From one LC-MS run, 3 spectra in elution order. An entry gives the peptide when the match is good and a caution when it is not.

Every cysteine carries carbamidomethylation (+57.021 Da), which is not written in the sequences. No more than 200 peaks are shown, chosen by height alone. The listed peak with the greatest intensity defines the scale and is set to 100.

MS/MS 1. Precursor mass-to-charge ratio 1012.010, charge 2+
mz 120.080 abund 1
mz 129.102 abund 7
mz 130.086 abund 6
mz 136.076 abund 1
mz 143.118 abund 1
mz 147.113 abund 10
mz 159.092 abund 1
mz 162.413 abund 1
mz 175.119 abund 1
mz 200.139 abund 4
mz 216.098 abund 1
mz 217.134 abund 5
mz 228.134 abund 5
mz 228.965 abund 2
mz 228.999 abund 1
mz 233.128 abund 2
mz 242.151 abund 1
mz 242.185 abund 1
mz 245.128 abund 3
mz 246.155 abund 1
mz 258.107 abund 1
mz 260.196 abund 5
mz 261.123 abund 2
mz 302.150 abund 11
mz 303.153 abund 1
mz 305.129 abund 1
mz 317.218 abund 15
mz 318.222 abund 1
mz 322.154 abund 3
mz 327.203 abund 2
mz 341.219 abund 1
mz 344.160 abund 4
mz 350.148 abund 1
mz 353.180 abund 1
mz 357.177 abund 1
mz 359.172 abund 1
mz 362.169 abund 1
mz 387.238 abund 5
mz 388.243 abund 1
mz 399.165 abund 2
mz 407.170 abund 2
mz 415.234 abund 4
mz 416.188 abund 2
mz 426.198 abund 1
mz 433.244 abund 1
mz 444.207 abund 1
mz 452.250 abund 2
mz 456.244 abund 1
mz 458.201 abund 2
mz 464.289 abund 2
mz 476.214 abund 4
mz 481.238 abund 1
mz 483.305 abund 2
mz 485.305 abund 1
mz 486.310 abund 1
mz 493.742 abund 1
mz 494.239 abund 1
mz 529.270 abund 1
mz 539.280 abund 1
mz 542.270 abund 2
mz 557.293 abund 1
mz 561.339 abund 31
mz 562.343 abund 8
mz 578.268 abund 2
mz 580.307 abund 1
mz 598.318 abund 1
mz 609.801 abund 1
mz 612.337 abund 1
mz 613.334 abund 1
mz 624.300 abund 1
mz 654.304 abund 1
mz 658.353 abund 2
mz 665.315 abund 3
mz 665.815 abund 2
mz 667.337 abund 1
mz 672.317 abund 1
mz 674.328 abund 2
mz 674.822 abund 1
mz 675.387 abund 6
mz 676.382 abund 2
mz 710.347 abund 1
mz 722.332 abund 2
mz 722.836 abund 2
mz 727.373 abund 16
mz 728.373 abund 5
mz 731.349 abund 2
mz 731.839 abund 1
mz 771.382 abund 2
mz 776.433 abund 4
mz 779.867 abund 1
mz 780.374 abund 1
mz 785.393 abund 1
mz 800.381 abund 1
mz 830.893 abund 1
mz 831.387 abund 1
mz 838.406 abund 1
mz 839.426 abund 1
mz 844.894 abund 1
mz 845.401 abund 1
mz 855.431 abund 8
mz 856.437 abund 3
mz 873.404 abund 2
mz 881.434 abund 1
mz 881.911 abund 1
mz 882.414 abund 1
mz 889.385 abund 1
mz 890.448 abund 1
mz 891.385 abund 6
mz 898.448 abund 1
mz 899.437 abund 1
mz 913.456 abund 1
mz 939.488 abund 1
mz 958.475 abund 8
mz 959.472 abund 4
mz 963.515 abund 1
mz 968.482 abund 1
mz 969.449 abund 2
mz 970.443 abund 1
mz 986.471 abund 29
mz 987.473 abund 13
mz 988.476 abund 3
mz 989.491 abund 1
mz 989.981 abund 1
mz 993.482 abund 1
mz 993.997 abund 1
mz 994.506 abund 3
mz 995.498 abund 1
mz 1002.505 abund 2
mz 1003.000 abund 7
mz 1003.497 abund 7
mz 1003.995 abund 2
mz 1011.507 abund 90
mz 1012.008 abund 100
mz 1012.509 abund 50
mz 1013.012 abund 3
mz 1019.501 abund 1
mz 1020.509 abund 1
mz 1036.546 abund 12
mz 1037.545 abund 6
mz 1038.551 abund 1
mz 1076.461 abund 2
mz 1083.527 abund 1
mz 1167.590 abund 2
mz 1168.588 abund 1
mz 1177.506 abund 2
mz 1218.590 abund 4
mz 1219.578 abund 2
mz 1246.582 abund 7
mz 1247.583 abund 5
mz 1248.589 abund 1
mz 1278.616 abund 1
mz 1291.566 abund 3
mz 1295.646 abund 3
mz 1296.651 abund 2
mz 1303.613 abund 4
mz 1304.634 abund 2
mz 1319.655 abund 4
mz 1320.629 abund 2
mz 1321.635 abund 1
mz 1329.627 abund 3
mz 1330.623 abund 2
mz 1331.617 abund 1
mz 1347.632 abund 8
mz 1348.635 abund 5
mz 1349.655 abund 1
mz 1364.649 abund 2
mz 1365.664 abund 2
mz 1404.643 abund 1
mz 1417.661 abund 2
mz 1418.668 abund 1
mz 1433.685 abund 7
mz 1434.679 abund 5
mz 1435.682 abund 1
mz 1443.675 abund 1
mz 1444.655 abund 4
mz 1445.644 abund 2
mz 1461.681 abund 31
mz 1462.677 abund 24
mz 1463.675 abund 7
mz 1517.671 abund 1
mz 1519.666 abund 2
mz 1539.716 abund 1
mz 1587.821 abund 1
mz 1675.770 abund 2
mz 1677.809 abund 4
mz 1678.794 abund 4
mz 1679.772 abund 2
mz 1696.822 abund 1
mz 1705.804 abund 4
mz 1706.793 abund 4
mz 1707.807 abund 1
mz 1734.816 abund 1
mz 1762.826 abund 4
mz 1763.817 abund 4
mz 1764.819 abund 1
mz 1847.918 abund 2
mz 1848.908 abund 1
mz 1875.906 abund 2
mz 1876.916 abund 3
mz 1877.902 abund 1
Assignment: NLVREDQMPYTNPFGLK selected as M+1
Confidence: very high, 99%
Alternatives: -
What each peak is: 120.080 Imm-F, 129.102 y1-H2O, 130.086 y1-NH3, 136.076 Imm-Y, 147.113 y1, 200.139 a2, 216.098 int. TN, 217.134 int. PF-CO, 228.134 b2, 233.128 int. PY-CO, 242.185 y2-H2O, 245.128 int. PF, 260.196 y2, 261.123 int. PY, 302.150 int. PFG, 303.153 int. PFG 13C, 317.218 y3, 318.222 y3 13C, 327.203 b3, 344.160 int. PYT-H2O, 359.172 int. NPF, 362.169 int. PYT, 415.234 int. PFGL, 464.289 y4, 476.214 int. PYTN, 483.305 b4, 493.742 b8^2+, 494.239 b8^2+ 13C, 542.270 b9^2+, 561.339 y5, 562.343 y5 13C, 658.353 y6-NH3, 665.315 b11-H2O^2+, 665.815 b11-H2O^2+ 13C, 674.328 b11^2+, 675.387 y6, 710.347 b6-NH3, 722.332 b12-H2O^2+, 722.836 b12-NH3^2+, 727.373 b6, 728.373 b6 13C, 731.349 b12^2+, 776.433 y7, 779.867 b13^2+, 780.374 b13^2+ 13C, 838.406 b7-NH3, 844.894 b14-NH3^2+, 845.401 b14-NH3^2+ 13C, 855.431 b7, 856.437 b7 13C, 873.404 b15-NH3^2+, 881.911 b15^2+, 882.414 b15^2+ 13C, 939.488 y8, 958.475 a8, 959.472 a8 13C, 969.449 b8-NH3, 986.471 b8, 987.473 b8 13C, 988.476 b8 13C2, 1002.505 precursor-H2O^2+, 1003.000 precursor-NH3^2+, 1003.497 precursor-NH3^2+ 13C, 1003.995 precursor-NH3^2+ 13C2, 1011.507 precursor^2+, 1012.008 precursor^2+ 13C, 1012.509 precursor^2+ 13C2, 1013.012 precursor^2+ 13C3, 1036.546 y9, 1037.545 y9 13C, 1038.551 y9 13C2, 1083.527 b9, 1167.590 y10, 1168.588 y10 13C, 1218.590 a10, 1246.582 b10, 1247.583 b10 13C, 1248.589 b10 13C2, 1278.616 y11-NH3, 1295.646 y11, 1296.651 y11 13C, 1329.627 b11-H2O, 1330.623 b11-H2O 13C, 1331.617 b11-H2O 13C2, 1347.632 b11, 1348.635 b11 13C, 1433.685 a12, 1434.679 a12 13C, 1435.682 a12 13C2, 1443.675 b12-H2O, 1444.655 b12-NH3, 1461.681 b12, 1462.677 b12 13C, 1463.675 b12 13C2, 1539.716 y13, 1677.809 y14-H2O, 1705.804 b14, 1706.793 b14 13C, 1707.807 b14 13C2, 1734.816 a15, 1762.826 b15, 1763.817 b15 13C, 1764.819 b15 13C2, 1847.918 a16, 1848.908 a16 13C, 1875.906 b16, 1876.916 b16 13C

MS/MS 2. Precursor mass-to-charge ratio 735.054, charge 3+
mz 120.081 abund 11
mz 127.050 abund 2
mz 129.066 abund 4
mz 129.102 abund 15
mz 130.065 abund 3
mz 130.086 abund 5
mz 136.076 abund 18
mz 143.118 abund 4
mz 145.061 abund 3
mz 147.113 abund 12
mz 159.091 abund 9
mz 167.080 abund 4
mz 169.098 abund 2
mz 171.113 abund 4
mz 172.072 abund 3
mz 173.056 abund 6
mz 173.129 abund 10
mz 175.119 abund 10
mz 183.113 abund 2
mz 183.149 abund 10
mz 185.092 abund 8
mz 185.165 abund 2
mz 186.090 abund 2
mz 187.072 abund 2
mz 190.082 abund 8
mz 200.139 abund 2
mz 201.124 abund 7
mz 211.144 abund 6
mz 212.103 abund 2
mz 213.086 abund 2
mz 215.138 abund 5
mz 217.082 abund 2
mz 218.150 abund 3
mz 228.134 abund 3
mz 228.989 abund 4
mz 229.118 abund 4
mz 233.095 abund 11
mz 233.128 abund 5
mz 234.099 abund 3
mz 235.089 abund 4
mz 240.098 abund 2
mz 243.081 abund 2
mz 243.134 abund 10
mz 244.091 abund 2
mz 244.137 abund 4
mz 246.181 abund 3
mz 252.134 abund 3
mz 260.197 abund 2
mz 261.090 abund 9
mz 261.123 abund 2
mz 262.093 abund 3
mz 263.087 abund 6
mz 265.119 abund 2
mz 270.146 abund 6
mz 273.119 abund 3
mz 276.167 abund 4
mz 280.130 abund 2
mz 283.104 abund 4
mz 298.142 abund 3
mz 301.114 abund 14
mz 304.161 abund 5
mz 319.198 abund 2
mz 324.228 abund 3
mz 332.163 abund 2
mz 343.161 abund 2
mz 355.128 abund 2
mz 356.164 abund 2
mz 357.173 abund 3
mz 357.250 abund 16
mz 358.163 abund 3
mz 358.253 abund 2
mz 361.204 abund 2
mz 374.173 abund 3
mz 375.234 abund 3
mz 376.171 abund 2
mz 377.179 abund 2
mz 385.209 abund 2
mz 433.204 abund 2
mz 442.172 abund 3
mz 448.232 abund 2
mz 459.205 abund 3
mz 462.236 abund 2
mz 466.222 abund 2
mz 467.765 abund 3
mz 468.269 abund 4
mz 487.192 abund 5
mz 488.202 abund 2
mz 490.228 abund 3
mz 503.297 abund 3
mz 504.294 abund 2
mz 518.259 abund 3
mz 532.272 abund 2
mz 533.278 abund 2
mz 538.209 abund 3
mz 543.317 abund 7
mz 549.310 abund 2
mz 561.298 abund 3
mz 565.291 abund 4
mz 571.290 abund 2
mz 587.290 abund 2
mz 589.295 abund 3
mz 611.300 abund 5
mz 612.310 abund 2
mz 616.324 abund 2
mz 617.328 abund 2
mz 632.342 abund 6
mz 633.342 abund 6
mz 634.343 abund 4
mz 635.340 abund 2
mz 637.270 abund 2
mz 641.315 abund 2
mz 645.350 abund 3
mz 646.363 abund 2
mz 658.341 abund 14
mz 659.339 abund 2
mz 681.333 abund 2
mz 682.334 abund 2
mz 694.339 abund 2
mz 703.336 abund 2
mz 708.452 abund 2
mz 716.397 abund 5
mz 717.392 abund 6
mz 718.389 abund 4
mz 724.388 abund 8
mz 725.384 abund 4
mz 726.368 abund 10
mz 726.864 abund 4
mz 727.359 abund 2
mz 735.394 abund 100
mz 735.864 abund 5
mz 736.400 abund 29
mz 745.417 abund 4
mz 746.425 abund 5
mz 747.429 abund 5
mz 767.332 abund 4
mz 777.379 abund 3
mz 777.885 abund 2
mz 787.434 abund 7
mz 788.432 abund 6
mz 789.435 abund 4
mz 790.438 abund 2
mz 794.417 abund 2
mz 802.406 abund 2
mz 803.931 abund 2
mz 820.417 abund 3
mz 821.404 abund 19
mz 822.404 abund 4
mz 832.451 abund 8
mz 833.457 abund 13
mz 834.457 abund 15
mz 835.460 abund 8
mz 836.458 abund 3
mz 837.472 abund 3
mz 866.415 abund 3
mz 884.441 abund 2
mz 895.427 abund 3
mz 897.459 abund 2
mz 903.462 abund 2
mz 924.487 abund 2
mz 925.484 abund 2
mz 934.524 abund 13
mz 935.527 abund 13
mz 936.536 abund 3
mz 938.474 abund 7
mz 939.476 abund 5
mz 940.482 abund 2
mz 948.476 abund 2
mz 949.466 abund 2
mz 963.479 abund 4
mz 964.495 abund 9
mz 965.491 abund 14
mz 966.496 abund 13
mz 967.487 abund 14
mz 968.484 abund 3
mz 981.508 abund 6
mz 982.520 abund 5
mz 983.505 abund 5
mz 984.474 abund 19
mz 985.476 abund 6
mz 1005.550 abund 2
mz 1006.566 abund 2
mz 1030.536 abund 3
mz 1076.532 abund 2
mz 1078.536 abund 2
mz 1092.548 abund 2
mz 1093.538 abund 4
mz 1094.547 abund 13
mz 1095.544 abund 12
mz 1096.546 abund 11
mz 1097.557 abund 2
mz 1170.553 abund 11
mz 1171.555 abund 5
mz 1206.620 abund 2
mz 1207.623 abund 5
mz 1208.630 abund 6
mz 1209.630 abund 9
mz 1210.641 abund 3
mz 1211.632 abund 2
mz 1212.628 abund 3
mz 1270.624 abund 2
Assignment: KFGQGYISGPYAPILYETAK
Confidence: high, 90%
Alternatives: -
What each peak is: 120.081 Imm-F, 129.102 y1-H2O, 130.086 y1-NH3, 136.076 Imm-Y, 147.113 y1, 200.139 y2-H2O, 201.124 y2-NH3, 218.150 y2, 319.198 y3, 332.163 b6-H2O^2+, 467.765 y8^2+, 611.300 y5, 681.333 b6, 682.334 b6 13C, 724.388 y6, 794.417 b7, 837.472 y7, 934.524 y8, 935.527 y8 13C, 936.536 y8 13C2, 938.474 b9, 939.476 b9 13C, 940.482 b9 13C2, 964.495 y18^2+

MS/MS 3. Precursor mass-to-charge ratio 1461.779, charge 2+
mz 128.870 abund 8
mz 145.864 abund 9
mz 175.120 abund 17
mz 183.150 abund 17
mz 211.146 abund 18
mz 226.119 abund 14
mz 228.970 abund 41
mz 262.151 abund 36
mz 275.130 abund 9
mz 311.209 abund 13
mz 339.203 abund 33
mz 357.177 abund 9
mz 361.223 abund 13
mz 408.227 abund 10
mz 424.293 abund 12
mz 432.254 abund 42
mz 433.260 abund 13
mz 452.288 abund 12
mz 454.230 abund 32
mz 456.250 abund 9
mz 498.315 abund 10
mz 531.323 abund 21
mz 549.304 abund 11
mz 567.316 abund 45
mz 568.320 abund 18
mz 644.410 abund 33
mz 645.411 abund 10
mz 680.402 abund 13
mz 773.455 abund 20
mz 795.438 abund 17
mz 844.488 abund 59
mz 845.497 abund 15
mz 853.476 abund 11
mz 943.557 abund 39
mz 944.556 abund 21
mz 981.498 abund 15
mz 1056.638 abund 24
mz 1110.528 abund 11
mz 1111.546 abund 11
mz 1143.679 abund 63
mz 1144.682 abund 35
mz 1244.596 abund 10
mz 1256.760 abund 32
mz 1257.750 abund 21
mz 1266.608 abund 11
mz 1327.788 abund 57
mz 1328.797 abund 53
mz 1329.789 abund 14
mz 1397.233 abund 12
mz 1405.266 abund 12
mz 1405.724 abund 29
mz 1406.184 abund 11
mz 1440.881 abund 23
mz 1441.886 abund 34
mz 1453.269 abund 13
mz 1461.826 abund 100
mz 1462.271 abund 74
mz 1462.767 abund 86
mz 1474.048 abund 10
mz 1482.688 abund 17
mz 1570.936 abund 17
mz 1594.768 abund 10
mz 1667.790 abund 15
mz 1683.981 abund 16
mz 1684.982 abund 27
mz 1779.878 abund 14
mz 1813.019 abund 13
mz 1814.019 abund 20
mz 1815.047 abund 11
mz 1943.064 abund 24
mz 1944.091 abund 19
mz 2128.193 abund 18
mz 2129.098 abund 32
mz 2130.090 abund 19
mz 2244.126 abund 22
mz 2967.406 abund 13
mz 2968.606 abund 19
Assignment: none found

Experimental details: Sample conditions: organism: Metallosphaera javensis; material: whole cells; treatment: none (host monoculture). Protease for the digest: trypsin. Instrument: Orbitrap Exploris 480; fragmentation: HCD.